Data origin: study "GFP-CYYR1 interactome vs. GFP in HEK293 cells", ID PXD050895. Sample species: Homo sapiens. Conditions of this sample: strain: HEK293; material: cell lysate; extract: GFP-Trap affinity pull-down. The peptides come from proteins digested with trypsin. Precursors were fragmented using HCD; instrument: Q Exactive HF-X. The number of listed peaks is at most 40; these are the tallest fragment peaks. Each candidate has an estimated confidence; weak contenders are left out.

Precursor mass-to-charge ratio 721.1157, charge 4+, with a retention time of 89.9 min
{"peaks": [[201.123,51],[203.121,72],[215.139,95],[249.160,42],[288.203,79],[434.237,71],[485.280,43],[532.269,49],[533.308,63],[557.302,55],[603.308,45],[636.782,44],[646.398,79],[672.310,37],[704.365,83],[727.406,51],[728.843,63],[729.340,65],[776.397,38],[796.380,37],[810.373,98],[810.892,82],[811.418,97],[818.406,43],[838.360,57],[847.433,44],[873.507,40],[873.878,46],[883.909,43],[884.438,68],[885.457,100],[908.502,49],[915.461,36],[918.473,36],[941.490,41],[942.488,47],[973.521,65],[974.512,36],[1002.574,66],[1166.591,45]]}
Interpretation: IAPTPHHTPQMMNYFLENLLVTWK
Assignment confidence: 90%
Not ruled out: none in contention
Modified residues: none
Intensity explained: 28%
Backbone bonds with an ion: 8 of 23
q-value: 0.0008
Measured neutral mass: 2880.434 Da
Residues whose order the peaks leave open: I1-N13, N18-L19, T22-K24
Explained peaks: y3+ (434.237), b10-NH3++ (532.269), y4+ (533.308), y5+ (646.398), b13++ (728.843), b13++ iso1 (729.340), b14++ (810.373), y7+ (873.507), b15++ (883.909), y8+ (1002.574)